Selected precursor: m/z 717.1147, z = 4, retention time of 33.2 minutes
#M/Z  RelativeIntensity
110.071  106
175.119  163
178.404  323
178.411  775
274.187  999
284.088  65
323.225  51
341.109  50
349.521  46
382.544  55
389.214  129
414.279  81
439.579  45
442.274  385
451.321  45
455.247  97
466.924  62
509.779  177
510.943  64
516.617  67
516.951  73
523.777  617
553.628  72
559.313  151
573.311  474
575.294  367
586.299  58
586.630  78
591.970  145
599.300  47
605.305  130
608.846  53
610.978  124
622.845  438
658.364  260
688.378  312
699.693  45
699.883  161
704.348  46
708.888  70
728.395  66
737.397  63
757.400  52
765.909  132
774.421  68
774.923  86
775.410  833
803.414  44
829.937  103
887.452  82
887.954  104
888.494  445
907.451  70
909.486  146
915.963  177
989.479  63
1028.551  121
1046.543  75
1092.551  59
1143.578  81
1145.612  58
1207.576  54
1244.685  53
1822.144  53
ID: (+304.21)-HPNQQHVVATGGQDGM(+15.99)LSIWDVR
How sure: 99%
Other contenders: none
Calculated mass: 2864.4312 Da
Mass error: -0.5 ppm
Protein: Nucleoporin Nup43 (NUP43, Q8NFH3)
Organism: Homo sapiens
Residues whose order the peaks leave open: P2-Q5
Peaks accounted for: 175.119 is y1, 274.187 is y2, 389.214 is y3, 575.294 is y4, 688.378 is y5, 775.410 is y6, 888.494 is y7, 1092.551 is y9, 1207.576 is y10, 442.274 is b1, 909.486 is b5, 455.247 is b5++, 1046.543 is b6, 523.777 is b6++, 349.521 is b6+++, 1145.612 is b7, 573.311 is b7++, 382.544 is b7+++, 1244.685 is b8, 622.845 is b8++, 658.364 is b9++, 708.888 is b10++, 737.397 is b11++, 765.909 is b12++, 510.943 is b12+++, 829.937 is b13++, 553.628 is b13+++, 887.452 is b14++, 591.970 is b14+++, 915.963 is b15++, 610.978 is b15+++, 989.479 is b16++, 757.400 is y6-H2O, 1028.551 is y9-CH4SO, 1143.578 is y10-CH4SO, 699.883 is b10-H2O++, 728.395 is b11-H2O++, 907.451 is b15-NH3++, 414.279 is a1, 704.348 is PNQQHV internal, 110.071 is imm H, 887.954 is b14++ M+1

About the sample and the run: The sample originates from Homo sapiens. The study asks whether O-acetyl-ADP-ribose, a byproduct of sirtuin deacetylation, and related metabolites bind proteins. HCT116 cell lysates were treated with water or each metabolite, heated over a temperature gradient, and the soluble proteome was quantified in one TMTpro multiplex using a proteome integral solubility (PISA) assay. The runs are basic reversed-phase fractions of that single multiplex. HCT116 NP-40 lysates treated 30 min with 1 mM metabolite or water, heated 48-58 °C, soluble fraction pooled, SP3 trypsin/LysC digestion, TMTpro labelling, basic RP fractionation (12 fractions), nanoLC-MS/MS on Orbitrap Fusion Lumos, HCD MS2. Recorded for this sample: strain: HCT116; material: cell lysate; extract: soluble fraction after 48-58 °C heat gradient; multiplexed treatments: water control, O-acetyl-ADP-ribose, ADP-ribose, nicotinamide, NAD, AMP (1 mM each). Proteins were proteolysed with trypsin. The instrument was Orbitrap Fusion Lumos, and the fragmentation method was HCD.